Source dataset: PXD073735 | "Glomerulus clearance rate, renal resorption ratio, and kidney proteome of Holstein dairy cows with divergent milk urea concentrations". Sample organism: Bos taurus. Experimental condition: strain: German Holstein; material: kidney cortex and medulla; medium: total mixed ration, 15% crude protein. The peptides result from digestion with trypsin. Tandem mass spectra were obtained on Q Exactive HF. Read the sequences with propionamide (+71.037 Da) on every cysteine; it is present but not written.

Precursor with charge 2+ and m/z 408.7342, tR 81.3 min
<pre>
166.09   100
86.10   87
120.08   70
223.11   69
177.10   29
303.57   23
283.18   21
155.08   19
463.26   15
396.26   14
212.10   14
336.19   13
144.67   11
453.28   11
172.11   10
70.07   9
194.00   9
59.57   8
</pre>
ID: GPGVGLLGF (prob. 0.99)
Mods: none
Molecular formula: C39H61N9O10
Calculated monoisotopic mass: 815.4541 Da
Precursor error: -0.4 ppm
Intensity explained: 74%
Bond coverage: 5 of 8
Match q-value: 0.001
Protein: Acyl-CoA thioesterase 4 (DNAL1, F1MS49)
Position in protein: 223-231
Precursor neutral mass: 815.454 Da
Residues whose order the peaks leave open: G1-P2, V4-L6
Explained peaks: {"Imm-P": 70.07, "Imm-L/I": 86.10, "Imm-F": 120.08, "b2": 155.08, "y1": 166.09, "b3": 212.10, "y2": 223.11, "y3": 336.19, "b6-H2O": 463.26}